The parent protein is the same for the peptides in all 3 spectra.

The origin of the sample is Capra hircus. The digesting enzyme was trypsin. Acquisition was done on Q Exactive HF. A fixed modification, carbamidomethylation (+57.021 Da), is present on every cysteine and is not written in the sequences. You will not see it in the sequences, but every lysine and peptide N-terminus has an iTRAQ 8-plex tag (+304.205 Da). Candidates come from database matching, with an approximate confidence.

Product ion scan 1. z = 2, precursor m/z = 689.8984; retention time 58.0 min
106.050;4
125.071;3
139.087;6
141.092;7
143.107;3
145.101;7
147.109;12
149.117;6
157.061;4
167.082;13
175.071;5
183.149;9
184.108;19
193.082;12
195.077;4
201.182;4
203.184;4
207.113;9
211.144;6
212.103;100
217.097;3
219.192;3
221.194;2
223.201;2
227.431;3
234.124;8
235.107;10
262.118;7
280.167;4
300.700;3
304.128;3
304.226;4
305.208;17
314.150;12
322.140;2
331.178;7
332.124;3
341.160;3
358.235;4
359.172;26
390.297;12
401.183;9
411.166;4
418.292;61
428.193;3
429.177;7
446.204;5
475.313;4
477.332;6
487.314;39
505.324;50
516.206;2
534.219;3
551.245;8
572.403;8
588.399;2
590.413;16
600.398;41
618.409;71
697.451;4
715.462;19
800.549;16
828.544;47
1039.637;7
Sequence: ISLPLPNFSS (99%)
Labelled peaks:
106.050 → y1
175.071 → y2-18
183.149 → int(LP-28)
184.108 → int(PN-28)
193.082 → y2
207.113 → int(FS-28)
211.144 → int(LP)
212.103 → int(PN)
217.097 → int(FS-18)
234.124 → int(NF-28)
235.107 → int(FS)
262.118 → int(NF)
322.140 → y3-18
359.172 → int(PNF)
390.297 → a1
418.292 → b1
446.204 → int(PNFS)
477.332 → a2
487.314 → b2-18
505.324 → b2
534.219 → y5-17
551.245 → y5
590.413 → a3
600.398 → b3-18
618.409 → b3
697.451 → b4-18
715.462 → b4
800.549 → a5
828.544 → b5
1039.637 → b7

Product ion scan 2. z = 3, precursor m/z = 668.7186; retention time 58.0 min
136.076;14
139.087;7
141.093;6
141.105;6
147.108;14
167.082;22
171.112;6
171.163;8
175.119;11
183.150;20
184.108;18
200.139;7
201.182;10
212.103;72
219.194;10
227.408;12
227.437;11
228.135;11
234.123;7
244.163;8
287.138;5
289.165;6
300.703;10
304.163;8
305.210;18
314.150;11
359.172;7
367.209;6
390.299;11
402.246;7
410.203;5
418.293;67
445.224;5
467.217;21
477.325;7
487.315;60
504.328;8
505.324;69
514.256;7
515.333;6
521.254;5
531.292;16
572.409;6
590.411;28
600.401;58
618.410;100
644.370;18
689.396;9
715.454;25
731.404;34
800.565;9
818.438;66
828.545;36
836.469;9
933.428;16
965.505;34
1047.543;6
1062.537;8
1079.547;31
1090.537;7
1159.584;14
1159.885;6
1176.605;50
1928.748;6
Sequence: ISLPLPNFSSLNLRE (99%)
Labelled peaks:
184.108 → int(PN-28)
200.139 → int(LN-28)
212.103 → int(PN)
228.135 → int(LN)
287.138 → y2-17
304.163 → y2
305.210 → cleaved tag
359.172 → int(PNF)
390.299 → a1
418.293 → b1
477.325 → a2
487.315 → b2-18
505.324 → b2
514.256 → y4-17
531.292 → y4
590.411 → a3
600.401 → b3-18
618.410 → b3
644.370 → y5
715.454 → b4
731.404 → y6
818.438 → y7
828.545 → b5
965.505 → y8
1062.537 → y9-17
1079.547 → y9
1159.584 → y10-17
1176.605 → y10

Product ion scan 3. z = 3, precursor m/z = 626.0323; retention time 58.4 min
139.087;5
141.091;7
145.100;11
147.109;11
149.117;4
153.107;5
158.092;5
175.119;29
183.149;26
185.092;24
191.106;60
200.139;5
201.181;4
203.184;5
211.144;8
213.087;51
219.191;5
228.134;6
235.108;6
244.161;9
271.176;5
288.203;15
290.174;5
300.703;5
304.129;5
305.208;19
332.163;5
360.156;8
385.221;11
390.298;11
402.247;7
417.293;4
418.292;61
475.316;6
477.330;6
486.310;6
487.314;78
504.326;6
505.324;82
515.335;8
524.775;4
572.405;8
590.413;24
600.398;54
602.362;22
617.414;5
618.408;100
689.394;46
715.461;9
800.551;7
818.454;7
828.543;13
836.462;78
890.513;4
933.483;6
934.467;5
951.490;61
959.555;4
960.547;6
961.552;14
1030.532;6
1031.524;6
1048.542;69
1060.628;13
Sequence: ISLPLPN[Deamidated]FSSLNLR (99%)
Labelled peaks:
158.092 → y1-17
175.119 → y1
183.149 → int(LP-28)
185.092 → int(PN[Deamidated]-28)
200.139 → int(LN-28)
211.144 → int(LP)
213.087 → int(PN[Deamidated])
228.134 → int(LN)
235.108 → int(FS)
271.176 → y2-17
288.203 → y2
360.156 → int(PN[Deamidated]F)
385.221 → y3-17
390.298 → a1
402.247 → y3
418.292 → b1
477.330 → a2
487.314 → b2-18
505.324 → b2
515.335 → y4
524.775 → y9^2
590.413 → a3
600.398 → b3-18
602.362 → y5
618.408 → b3
689.394 → y6
715.461 → b4
800.551 → a5
818.454 → y7-18
828.543 → b5
836.462 → y7
933.483 → y8-18
934.467 → y8-17
951.490 → y8
1030.532 → y9-18
1031.524 → y9-17
1048.542 → y9

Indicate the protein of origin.
Vimentin (VIM, A0A8C2RX05).

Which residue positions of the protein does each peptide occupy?
ISLPLPNFSS (511-520), ISLPLPNFSSLNLR (511-524), ISLPLPNFSSLNLRE (511-525).

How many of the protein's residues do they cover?
The coverage comes to 15 of 566 residues, or 3%.